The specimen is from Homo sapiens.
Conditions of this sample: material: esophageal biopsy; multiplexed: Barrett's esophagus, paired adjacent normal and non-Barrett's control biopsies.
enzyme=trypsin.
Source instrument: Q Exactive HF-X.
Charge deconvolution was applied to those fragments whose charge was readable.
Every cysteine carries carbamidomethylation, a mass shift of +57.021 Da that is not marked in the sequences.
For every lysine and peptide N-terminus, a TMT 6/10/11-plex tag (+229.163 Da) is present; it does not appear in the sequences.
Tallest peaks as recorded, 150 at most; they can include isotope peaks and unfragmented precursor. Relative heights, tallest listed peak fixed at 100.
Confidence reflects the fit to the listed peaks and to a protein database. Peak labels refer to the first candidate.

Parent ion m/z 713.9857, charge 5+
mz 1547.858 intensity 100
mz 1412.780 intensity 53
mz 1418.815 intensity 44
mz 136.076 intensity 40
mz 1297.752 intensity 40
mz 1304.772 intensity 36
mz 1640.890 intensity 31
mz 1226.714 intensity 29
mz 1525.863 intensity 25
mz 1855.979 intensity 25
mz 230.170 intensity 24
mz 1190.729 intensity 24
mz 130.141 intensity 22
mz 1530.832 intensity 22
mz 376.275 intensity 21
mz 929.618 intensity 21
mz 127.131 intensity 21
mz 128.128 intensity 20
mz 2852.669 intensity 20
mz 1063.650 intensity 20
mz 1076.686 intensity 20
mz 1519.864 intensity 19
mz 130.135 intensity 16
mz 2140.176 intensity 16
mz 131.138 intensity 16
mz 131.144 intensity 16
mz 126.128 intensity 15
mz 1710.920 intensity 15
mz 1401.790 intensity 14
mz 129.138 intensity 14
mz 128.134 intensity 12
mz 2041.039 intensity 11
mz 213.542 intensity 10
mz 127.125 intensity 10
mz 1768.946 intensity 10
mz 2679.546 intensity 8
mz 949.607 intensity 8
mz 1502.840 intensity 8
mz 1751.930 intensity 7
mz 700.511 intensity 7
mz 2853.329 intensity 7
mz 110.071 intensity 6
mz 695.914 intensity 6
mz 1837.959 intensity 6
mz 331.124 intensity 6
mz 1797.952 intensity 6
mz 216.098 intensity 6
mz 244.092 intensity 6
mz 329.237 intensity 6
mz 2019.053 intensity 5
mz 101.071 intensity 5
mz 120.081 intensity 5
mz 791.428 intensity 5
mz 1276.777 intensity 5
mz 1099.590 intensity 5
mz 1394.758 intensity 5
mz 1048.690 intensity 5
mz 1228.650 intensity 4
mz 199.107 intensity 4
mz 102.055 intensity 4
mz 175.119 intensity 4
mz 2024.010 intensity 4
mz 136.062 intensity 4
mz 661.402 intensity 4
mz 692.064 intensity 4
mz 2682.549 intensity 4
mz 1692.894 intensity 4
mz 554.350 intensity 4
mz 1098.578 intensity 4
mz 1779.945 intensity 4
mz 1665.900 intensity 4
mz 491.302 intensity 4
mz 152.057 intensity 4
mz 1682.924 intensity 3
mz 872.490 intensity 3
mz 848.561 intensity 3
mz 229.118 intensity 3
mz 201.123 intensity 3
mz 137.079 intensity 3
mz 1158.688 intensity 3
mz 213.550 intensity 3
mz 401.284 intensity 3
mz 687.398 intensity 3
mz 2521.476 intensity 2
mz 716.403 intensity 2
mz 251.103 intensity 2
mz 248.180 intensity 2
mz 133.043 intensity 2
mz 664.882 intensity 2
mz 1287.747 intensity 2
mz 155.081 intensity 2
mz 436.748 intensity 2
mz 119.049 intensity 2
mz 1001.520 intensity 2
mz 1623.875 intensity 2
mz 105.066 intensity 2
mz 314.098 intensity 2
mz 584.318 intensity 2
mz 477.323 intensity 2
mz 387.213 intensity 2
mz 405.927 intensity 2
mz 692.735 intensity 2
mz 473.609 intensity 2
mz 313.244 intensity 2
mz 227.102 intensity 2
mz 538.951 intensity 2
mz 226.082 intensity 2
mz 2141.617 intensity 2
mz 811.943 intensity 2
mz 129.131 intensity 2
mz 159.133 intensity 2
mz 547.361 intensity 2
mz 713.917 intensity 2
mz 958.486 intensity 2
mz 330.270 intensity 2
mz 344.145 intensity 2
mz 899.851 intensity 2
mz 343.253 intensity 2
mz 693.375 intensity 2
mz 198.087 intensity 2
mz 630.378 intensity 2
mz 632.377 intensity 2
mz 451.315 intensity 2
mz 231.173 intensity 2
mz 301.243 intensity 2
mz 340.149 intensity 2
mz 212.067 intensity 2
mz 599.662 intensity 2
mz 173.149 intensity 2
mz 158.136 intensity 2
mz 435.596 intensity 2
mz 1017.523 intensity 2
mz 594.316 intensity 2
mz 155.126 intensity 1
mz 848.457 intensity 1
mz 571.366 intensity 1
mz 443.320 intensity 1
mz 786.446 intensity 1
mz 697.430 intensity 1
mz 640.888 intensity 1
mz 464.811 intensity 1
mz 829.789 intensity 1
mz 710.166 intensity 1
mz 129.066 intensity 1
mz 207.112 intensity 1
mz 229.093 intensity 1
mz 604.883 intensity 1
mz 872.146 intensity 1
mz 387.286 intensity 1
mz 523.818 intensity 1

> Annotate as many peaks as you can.
376.275 -> y1; 491.302 -> y2; 848.561 -> y3; 949.607 -> y4; 1063.650 -> y5; 1226.714 -> y6; 1297.752 -> y7; 1412.780 -> y8; 1525.863 -> y9; 1640.890 -> y10; 1768.946 -> y11; 1855.979 -> y12; 2019.053 -> y13; 343.253 -> b1; 700.511 -> b2; 401.284 -> b3^2+; 929.618 -> b4; 1076.686 -> b5; 1190.729 -> b6; 1304.772 -> b7; 1418.815 -> b8; 1547.858 -> b9; 1710.920 -> b10; 1797.952 -> b11; 2041.039 -> b13; 523.818 -> y5-17^2+; 1394.758 -> y8-18; 1623.875 -> y10-17; 811.943 -> y10-18^2+; 1751.930 -> y11-17; 1837.959 -> y12-18; 1001.520 -> y13-17^2+; 1287.747 -> b7-17; 1401.790 -> b8-17; 1530.832 -> b9-17; 1779.945 -> b11-18; 2024.010 -> b13-17; 1048.690 -> a5; 1276.777 -> a7; 1519.864 -> a9; 1682.924 -> a10; 198.087 -> internal-SQ-18; 201.123 -> internal-DL-28; 216.098 -> internal-SQ; 226.082 -> internal-NE-18; 229.093 -> internal-NN; 229.118 -> internal-DL; 244.092 -> internal-NE; 251.103 -> internal-YS; 331.124 -> internal-SQD; 344.145 -> internal-DLD; 101.071 -> Imm-Q; 102.055 -> Imm-E; 120.081 -> Imm-F; 136.076 -> Imm-Y; 230.170 -> intact tag; 126.128 -> tag reporter; 127.125 -> tag reporter; 127.131 -> tag reporter; 128.128 -> tag reporter; 128.134 -> tag reporter; 129.131 -> tag reporter; 129.138 -> tag reporter; 130.135 -> tag reporter; 130.141 -> tag reporter; 131.138 -> tag reporter; 131.144 -> tag reporter; 137.079 -> Imm-Y isotope; 231.173 -> intact tag isotope

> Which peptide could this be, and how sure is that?
LKTQFNNNEYSQDLDAYNTKDK [almost certain, 99%]

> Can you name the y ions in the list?
y1, y2, y3, y4, y5, y6, y7, y8, y9, y10, y11, y12 and y13.

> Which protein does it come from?
Apolipoprotein B-100 (APOB, P04114), residues 1983 to 2004.

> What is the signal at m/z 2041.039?
At m/z 2041.039: b13, corresponding to the first 13 residues (LKTQFNNNEYSQD), charge 1+.

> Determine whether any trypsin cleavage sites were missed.
2 altogether: after K2 and K20.